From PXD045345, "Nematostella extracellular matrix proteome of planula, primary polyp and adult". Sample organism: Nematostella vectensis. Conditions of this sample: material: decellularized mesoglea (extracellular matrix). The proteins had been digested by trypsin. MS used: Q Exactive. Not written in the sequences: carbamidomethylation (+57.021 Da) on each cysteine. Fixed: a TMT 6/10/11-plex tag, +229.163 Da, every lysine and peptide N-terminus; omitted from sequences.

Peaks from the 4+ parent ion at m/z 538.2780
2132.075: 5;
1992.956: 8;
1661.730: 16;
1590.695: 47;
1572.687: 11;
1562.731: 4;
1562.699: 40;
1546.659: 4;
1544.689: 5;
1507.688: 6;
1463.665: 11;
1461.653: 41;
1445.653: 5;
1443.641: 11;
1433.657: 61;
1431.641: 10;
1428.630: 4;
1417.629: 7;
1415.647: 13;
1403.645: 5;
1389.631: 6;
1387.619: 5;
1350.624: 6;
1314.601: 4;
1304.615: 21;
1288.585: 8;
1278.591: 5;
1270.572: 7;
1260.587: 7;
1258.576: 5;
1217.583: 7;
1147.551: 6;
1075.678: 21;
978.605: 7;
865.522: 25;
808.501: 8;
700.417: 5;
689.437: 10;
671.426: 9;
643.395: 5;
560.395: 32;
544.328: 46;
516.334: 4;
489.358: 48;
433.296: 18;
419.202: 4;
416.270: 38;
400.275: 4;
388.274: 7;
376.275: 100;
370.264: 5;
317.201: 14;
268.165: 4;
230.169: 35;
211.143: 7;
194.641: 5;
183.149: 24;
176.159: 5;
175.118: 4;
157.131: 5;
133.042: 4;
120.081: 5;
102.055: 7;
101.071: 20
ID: SVQVGQMFTSEEALK and a calcium ion in place of two protons (+37.947 Da), position not fixed by the fragments
P(correct): 0.90
Source protein: Uncharacterized protein (NEMVEDRAFT_v1g114899, A7SE54); Measured neutral mass: 2149.083 Da
Explained peaks: Q immonium at 101.07 | E immonium at 102.06 | F immonium at 120.08 | tag ion at 230.17 | b1 at 317.20 | y1 at 376.28 | a2 at 388.27 | b2 at 416.27 | y2 at 489.36 | a3 at 516.33 | b3 at 544.33 | y3 at 560.40 | b4 at 643.40 | y4-H2O at 671.43 | y4 at 689.44 | b5 at 700.42 | y10-NH3 at 1433.66 | b11-H2O at 1443.64 | b11 at 1461.65 | y11 at 1507.69 | a12 at 1562.70 | b12-H2O at 1572.69 | b12 at 1590.70 | b13 at 1661.73